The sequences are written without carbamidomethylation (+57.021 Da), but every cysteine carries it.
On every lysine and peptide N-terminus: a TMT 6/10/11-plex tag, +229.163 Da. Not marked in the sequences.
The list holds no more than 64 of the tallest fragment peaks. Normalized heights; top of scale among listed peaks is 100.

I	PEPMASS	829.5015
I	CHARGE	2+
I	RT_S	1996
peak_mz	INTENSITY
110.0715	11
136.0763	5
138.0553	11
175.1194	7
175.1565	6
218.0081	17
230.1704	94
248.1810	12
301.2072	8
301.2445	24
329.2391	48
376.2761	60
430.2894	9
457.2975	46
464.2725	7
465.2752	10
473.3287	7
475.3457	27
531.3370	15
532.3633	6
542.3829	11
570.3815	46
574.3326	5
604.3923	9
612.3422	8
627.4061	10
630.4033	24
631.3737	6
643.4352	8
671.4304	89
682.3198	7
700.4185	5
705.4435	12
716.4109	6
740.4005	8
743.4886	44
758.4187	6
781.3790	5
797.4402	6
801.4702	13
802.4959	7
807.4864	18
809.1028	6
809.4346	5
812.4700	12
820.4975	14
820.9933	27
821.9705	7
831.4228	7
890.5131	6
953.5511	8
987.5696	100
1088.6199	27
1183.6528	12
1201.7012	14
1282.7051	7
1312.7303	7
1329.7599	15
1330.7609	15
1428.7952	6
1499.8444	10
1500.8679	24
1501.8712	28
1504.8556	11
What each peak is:
- 230.1704: whole tag
- 301.2445: a1
- 329.2391: b1
- 376.2761: y1
- 457.2975: b2
- 475.3457: y2
- 542.3829: a3
- 570.3815: b3
- 604.3923: y3
- 643.4352: a4
- 671.4304: b4
- 807.4864: b6-H2O
- 820.4975: prec-H2O^2
- 820.9933: prec-NH3^2
- 890.5131: y6
- 987.5696: y7
- 1088.6199: y8
- 1183.6528: b9
- 1201.7012: y9
- 1312.7303: y10-NH3
- 1329.7599: y10
- 1330.7609: y10 isotope
Best match: VQLTPGQTEVK (confident, 99%)
Modified residues: only the fixed ones; Monoisotopic mass: 1656.9816 Da; Precursor error: +4.1 ppm; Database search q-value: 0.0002; Source protein: E3 ubiquitin-protein ligase UBR4 (Ubr4, Q2TL32); Neutral mass: 1656.988 Da; Residues the ladder does not order: G6-T8

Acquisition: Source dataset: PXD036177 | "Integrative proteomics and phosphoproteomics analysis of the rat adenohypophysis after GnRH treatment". The material is from Rattus norvegicus. Sample conditions: material: adenohypophysis; multiplexed conditions: negative control and GnRH (gonadorelin) treated. The proteins had been digested by trypsin. Recorded with HCD fragmentation (instrument: Q Exactive HF).